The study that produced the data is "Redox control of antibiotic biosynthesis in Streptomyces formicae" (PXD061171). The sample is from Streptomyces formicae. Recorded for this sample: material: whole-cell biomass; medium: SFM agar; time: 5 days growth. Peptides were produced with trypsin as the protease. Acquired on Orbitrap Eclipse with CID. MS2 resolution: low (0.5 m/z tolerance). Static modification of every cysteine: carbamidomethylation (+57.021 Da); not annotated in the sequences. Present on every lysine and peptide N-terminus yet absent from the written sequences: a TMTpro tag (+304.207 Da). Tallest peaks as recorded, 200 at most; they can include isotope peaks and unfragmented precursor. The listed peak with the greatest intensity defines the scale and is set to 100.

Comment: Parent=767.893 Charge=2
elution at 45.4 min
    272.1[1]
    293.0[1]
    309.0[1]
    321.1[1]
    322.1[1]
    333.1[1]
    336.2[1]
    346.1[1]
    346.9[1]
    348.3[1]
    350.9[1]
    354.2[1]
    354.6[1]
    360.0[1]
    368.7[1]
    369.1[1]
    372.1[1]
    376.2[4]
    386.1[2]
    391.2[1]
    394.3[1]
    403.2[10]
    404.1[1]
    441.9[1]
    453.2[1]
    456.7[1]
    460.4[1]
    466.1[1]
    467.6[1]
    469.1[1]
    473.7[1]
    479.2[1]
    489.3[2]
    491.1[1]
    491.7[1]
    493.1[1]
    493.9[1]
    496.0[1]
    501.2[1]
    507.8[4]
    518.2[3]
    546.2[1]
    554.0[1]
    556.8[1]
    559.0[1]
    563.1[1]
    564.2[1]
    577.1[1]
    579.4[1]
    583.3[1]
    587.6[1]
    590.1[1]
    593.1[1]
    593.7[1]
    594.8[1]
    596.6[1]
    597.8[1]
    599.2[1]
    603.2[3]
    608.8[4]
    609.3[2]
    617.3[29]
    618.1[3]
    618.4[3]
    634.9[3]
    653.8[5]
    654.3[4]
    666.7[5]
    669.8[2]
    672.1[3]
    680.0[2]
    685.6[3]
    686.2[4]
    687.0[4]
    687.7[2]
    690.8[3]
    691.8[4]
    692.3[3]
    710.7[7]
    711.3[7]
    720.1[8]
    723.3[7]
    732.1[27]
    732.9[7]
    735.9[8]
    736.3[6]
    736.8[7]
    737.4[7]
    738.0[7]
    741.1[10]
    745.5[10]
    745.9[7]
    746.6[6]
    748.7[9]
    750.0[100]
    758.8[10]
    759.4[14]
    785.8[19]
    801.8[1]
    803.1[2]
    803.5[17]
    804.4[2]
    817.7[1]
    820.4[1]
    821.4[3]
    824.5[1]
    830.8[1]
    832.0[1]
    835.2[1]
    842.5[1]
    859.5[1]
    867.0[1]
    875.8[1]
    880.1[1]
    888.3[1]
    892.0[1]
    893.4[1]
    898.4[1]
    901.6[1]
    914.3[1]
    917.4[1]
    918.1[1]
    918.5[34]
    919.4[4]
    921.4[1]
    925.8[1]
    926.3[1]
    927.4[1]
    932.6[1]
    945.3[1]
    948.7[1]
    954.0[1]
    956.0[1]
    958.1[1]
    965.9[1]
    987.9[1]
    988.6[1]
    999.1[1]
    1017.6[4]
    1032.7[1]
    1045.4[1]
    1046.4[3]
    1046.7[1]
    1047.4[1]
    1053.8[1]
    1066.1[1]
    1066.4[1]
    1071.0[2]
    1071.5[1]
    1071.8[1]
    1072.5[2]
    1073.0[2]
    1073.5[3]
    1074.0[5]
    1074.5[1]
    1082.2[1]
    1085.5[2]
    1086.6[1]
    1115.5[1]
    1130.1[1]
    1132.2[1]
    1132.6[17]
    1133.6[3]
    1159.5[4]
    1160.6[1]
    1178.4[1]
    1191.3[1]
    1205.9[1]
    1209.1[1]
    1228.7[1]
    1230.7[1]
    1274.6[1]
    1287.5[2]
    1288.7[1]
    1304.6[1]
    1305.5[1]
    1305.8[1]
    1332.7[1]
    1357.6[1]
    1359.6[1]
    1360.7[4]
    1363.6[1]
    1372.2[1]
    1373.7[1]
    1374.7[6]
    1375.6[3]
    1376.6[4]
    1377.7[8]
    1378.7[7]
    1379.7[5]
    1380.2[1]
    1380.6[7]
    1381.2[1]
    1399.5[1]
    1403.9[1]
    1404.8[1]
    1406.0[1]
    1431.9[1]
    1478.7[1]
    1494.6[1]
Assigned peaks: 918.5 b6, 617.3 y5, 732.1 y6 or b4, 1132.6 b8, 803.5 b5 or y7, 403.2 y3, 758.8 precursor-H2O++, 1017.6 b7, 1159.5 y10, 919.4 b6 isotope, 376.2 b1, 1360.7 b10, 1133.6 b8 isotope, 518.2 y4, 603.2 b3, 1046.4 y9, 489.3 b2, 404.1 y3 isotope, 1160.6 y10 isotope
Best candidate: ALNEADVDNNR
How sure: confident
Mods: only the fixed ones | Explained intensity: 27% | Cleavages seen: 7 of 10 | Organism: Streptomyces formicae | Measured neutral mass: 1533.771 Da